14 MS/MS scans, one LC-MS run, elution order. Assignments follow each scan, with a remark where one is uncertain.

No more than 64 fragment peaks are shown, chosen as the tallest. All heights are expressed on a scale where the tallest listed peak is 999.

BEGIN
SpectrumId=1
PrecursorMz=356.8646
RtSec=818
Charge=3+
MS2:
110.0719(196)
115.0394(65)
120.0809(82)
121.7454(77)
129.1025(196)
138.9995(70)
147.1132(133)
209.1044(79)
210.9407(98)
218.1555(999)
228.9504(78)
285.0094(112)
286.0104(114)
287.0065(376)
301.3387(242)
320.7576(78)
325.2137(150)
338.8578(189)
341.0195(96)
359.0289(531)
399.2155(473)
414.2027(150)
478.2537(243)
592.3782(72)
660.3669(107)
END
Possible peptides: unknown
Observed mass: 1067.572 Da

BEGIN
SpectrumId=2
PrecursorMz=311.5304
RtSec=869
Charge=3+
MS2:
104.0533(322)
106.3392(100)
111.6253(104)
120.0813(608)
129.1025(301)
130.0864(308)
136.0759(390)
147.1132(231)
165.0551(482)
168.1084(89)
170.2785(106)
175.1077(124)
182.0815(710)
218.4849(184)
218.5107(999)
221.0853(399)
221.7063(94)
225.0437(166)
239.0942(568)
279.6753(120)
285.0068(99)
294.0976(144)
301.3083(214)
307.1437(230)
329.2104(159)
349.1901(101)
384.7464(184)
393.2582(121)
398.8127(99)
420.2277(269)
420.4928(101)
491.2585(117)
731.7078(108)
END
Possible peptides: unidentified
Observed mass: 931.569 Da

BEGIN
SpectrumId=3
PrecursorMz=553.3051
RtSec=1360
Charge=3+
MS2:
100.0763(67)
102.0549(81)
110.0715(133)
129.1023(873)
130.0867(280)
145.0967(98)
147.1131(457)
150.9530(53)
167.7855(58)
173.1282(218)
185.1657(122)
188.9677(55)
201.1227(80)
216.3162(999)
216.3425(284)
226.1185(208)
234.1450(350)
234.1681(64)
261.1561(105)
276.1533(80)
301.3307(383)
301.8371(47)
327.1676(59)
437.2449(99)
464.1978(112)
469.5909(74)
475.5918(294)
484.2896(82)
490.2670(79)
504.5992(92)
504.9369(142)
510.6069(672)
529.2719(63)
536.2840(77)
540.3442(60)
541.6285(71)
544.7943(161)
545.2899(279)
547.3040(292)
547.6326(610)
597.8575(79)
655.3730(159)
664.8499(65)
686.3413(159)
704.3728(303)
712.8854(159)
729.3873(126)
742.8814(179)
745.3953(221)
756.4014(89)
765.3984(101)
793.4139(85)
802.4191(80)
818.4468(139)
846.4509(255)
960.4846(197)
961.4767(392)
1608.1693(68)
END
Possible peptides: {"SILLSRRPRDDDSK": "90%"}
Modifications: none
Calculated monoisotopic mass: 1656.8907 Da
Share of listed intensity explained: 37%
Source protein: Neuroendocrine convertase 2 (Pcsk2, P21661)
Location: 532-545
Observed mass: 1656.893 Da
Peak annotations: y1-H2O = 129.1023, y1-NH3 = 130.0867, y1 = 147.1131, a2 = 173.1282, b2 = 201.1227, y2 = 234.1450, y4 = 464.1978, b9++ = 540.3442, prec-H2O+++ = 547.3040, prec-NH3+++ = 547.6326, b10++ = 597.8575, b11++ = 655.3730, b12-NH3++ = 704.3728, b12++ = 712.8854, b13++ = 756.4014
Probably mixed in: VIRDFNTNK/2 at m/z 553.80, with y2 = 261.1561, b4 = 484.2896, b6 = 745.3953, b7 = 846.4509, b8 = 960.4846

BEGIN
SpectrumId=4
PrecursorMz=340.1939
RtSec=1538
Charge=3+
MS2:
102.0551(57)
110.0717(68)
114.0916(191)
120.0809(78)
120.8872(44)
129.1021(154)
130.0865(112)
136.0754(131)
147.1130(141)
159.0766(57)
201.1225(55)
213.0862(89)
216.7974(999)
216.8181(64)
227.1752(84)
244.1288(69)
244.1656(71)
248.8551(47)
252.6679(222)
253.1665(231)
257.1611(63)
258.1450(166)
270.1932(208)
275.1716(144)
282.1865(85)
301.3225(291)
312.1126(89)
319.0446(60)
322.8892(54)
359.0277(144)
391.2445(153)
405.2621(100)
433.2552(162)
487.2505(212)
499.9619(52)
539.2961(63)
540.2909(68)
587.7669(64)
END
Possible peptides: {"IRYVPDQK": "95%"}
Modifications: none
Calculated monoisotopic mass: 1017.5607 Da
Share of listed intensity explained: 37%
Source protein: ATP-dependent DNA/RNA helicase DHX36 (Dhx36, Q8VHK9)
Location: 398-405
Observed mass: 1017.560 Da
Peak annotations: y1-H2O = 129.1021, y1-NH3 = 130.0865, Imm-Y = 136.0754, y1 = 147.1130, y4++ = 244.1288, b2-NH3 = 253.1665, y2-H2O = 257.1611, y2-NH3 = 258.1450, b2 = 270.1932, y2 = 275.1716, a3 = 405.2621, b3 = 433.2552, y4 = 487.2505

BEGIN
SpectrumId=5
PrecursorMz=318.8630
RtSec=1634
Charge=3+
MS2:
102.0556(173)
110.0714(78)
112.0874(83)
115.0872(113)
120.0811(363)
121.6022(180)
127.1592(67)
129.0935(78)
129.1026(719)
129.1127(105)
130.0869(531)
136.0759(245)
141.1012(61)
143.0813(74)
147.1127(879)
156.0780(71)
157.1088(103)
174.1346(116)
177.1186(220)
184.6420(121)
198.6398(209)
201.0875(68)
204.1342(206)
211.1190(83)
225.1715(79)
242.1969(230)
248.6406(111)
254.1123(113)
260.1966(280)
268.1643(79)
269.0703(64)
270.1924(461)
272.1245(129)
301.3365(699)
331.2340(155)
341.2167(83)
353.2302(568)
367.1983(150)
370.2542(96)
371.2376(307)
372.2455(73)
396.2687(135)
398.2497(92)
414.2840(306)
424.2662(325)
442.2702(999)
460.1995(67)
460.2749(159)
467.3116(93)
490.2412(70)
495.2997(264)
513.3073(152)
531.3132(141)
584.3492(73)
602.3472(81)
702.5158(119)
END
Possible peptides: no reliable match
Observed mass: 953.567 Da

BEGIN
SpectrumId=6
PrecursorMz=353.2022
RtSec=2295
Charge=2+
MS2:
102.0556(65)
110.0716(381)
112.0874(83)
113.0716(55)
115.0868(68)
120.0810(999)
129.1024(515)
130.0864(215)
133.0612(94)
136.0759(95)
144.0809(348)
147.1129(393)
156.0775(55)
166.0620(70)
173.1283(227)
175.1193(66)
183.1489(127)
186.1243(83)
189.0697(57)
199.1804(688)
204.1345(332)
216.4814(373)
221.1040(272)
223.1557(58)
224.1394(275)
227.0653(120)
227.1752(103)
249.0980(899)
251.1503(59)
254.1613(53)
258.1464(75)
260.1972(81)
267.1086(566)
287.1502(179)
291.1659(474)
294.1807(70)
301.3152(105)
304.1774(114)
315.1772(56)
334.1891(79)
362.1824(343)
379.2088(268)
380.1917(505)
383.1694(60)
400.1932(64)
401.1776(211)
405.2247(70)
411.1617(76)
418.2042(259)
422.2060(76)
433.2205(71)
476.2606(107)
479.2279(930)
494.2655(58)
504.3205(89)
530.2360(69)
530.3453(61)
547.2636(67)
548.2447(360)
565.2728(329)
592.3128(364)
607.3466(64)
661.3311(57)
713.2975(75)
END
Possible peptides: {"LLGMSGK": "95%"}
Modifications: none
Calculated monoisotopic mass: 704.3891 Da
Share of listed intensity explained: 31%
Source protein: Nucleophosmin (Npm1, Q61937)
Location: 135-141
Observed mass: 704.390 Da
Peak annotations: y1-H2O = 129.1024, y1-NH3 = 130.0864, y1 = 147.1129, y2-H2O = 186.1243, a2 = 199.1804, y2 = 204.1345, b2 = 227.1752, y3 = 291.1659, y4 = 422.2060, y5 = 479.2279, y6 = 592.3128

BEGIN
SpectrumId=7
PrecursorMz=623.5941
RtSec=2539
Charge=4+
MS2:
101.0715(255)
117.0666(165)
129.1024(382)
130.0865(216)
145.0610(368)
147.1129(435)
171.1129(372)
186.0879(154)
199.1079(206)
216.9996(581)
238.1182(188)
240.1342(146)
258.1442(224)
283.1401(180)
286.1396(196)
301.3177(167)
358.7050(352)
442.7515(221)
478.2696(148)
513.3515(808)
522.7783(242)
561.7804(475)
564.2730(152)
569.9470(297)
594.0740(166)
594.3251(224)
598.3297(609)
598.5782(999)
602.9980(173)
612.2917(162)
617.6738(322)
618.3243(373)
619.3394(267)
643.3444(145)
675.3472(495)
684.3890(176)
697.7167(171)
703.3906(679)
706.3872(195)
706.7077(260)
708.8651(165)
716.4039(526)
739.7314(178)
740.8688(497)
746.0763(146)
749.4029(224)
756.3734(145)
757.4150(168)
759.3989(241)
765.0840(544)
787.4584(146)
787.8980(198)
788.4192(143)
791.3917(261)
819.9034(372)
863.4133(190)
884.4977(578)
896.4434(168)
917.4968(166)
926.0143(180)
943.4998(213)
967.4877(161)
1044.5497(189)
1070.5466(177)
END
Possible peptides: {"TPGQGSISSPGRASSGIARPGPVVQK": "80%", "something unlisted": "20%"}
Observed mass: 2490.347 Da
Peak annotations: Imm-Q = 101.0715, y1-H2O = 129.1024, y1-NH3 = 130.0865, y1 = 147.1129, a2 = 171.1129, b2 = 199.1079, b3-H2O = 238.1182, y2-NH3 = 258.1442, PGQ internal = 283.1401, y25++++ = 598.3297, y25++++ M+1 = 598.5782, y19+++ = 617.6738, prec-NH3++++ = 619.3394, y21+++ = 684.3890, y22+++ = 703.3906, b23+++ = 706.7077, b24+++ = 739.7314, y23+++ = 746.0763, y24+++ = 765.0840, y19-NH3++ = 917.4968, y19++ = 926.0143

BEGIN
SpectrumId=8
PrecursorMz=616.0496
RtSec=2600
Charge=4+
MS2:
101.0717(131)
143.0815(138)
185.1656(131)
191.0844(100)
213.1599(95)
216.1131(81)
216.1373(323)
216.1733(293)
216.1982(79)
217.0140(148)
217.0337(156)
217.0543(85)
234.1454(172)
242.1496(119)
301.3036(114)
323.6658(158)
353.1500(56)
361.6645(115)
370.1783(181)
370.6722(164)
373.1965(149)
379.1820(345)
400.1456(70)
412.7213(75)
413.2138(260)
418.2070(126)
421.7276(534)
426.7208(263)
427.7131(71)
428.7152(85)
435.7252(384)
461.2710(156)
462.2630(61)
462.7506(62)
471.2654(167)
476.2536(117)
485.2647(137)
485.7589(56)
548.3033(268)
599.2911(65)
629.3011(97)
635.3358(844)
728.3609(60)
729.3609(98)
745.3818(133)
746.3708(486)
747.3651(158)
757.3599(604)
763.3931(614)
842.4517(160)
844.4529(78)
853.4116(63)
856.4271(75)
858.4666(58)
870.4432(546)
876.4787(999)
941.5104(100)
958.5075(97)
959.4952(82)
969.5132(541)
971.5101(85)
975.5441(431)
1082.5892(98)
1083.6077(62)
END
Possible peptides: not identified
Observed mass: 2460.169 Da
Seems to contain ions of: GTGREQQIVIQSSGGLSK/3 at m/z 615.67, with y2 = 234.1454, y5 = 461.2710, y6 = 548.3033, b6 = 629.3011, y7 = 635.3358, b7 = 757.3599, y8 = 763.3931, b8 = 870.4432, y9 = 876.4787, b9 = 969.5132, y10 = 975.5441, b10 = 1082.5892

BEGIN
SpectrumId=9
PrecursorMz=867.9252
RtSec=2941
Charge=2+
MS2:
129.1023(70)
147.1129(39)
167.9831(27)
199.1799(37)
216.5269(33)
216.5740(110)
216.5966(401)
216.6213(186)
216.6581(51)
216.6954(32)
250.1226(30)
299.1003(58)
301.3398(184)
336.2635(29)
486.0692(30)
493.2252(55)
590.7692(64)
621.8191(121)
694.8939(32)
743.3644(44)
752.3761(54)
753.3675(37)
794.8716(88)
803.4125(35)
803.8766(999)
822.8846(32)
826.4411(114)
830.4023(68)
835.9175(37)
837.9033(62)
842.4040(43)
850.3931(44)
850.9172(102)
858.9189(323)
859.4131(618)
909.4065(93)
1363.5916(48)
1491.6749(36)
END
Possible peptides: {"LLQAERDRMEGWCK": "85%", "something unlisted": "15%"}
Modifications: none
Calculated monoisotopic mass: 1733.8341 Da
Share of listed intensity explained: 39%
Source protein: Disks large-associated protein 1 (Dlgap1, Q9D415)
Location: 814-827
Observed mass: 1733.836 Da
Peak annotations: y1-H2O = 129.1023, y1 = 147.1129, a2 = 199.1799, y2 = 250.1226, y4 = 493.2252, y9++ = 590.7692, b10++ = 621.8191, b12++ = 743.3644, b13++ = 794.8716, b7 = 826.4411, prec-H2O++ = 858.9189, prec-NH3++ = 859.4131, y7 = 909.4065, y11-NH3 = 1363.5916

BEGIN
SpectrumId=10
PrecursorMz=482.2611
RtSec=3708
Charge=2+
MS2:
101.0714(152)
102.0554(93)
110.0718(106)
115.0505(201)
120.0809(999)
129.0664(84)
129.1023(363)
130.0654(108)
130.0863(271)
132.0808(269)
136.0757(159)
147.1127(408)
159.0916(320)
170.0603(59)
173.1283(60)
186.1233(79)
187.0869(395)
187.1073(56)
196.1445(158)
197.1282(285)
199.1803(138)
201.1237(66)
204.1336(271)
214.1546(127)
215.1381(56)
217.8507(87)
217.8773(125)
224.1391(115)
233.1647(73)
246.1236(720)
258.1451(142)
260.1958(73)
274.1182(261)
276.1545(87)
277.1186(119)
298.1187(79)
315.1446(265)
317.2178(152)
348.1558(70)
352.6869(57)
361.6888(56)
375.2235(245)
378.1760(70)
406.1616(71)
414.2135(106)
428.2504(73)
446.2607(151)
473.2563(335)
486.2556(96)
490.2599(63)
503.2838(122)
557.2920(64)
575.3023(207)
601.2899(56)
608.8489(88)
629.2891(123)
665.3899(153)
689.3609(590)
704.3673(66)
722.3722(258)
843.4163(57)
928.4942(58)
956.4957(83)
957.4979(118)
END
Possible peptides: no reliable match
Observed mass: 962.508 Da

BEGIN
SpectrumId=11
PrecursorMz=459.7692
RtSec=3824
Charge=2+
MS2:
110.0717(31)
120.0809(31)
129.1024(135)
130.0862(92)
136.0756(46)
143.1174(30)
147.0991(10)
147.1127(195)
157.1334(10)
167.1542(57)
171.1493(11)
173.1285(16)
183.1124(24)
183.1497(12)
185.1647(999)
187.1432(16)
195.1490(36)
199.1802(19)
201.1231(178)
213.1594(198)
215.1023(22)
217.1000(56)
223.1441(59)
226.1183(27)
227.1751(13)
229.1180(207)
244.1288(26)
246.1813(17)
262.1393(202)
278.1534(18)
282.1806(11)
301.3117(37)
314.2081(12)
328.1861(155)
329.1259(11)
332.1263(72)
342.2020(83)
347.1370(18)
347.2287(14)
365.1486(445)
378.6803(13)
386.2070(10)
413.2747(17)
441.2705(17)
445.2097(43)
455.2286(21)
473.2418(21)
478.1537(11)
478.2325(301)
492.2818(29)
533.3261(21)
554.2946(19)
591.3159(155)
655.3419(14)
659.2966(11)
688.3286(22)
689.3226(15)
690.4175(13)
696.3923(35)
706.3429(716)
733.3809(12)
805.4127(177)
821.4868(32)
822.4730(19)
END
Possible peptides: {"EVVVTLMK": "65%", "something unlisted": "35%"}
Observed mass: 917.524 Da
Peak annotations: y1-H2O = 129.1024, y1-NH3 = 130.0862, y1 = 147.1127, a2 = 201.1231, b2 = 229.1180, y2 = 278.1534, b3 = 328.1861, y4 = 492.2818, y6 = 690.4175
Probably mixed in: LVDIICDK/2 at m/z 459.75, with b2 = 213.1594, y2 = 262.1393, y3 = 365.1486, b4 = 441.2705, y4 = 478.2325, y5 = 591.3159, y6 = 706.3429, y7 = 805.4127

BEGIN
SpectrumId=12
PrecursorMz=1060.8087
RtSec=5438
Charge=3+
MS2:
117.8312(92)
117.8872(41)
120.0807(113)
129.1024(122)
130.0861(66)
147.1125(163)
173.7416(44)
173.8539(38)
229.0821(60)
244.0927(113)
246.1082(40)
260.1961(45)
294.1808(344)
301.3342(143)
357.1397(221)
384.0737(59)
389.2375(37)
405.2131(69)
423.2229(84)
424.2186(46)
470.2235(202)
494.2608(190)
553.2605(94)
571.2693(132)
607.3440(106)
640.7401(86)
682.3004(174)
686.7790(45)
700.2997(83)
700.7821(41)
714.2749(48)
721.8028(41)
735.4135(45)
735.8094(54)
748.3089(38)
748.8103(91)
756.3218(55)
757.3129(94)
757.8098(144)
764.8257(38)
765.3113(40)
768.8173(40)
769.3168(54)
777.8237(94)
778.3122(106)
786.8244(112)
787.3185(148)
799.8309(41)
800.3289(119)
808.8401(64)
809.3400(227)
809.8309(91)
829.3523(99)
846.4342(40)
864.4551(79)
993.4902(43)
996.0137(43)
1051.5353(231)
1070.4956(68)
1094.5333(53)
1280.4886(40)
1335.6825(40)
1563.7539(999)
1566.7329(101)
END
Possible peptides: not identified
Observed mass: 3179.404 Da

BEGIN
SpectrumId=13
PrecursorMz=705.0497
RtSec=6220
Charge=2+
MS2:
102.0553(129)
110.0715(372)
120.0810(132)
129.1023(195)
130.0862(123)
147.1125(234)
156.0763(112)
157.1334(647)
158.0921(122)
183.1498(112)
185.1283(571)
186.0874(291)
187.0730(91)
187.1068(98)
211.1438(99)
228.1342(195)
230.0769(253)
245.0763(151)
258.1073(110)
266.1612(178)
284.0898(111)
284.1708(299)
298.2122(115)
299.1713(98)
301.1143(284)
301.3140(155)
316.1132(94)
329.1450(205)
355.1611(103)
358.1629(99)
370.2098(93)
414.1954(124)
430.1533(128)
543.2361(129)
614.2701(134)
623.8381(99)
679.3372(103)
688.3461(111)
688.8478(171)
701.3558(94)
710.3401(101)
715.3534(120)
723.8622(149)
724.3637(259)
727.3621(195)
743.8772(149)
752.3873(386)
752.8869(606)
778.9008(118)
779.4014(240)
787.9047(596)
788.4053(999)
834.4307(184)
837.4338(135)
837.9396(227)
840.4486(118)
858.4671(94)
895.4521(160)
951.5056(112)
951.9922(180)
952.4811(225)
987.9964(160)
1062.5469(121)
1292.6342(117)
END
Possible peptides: no confident match
Observed mass: 1408.085 Da

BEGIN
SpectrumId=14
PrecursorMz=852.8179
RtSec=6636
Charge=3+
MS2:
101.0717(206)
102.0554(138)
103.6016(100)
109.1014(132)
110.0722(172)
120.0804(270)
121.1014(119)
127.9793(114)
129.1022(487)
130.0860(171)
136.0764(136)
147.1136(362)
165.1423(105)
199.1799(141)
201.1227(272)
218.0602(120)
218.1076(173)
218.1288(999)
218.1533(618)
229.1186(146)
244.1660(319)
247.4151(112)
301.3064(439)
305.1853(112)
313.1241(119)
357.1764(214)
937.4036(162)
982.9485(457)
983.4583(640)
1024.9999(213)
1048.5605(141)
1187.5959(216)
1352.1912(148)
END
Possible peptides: unidentified
Observed mass: 2555.432 Da

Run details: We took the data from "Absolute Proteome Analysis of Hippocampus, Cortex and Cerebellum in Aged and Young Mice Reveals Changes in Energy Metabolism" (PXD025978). The sample was taken from Mus musculus. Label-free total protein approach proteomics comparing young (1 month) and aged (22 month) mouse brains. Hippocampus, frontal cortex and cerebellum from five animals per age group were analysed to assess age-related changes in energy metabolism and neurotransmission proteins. Sample conditions: strain: C57BL/10J; extract: SDS lysate, MED FASP LysC and trypsin digest. Proteolysis: trypsin. The instrument was Q Exactive HF, and the fragmentation method was HCD.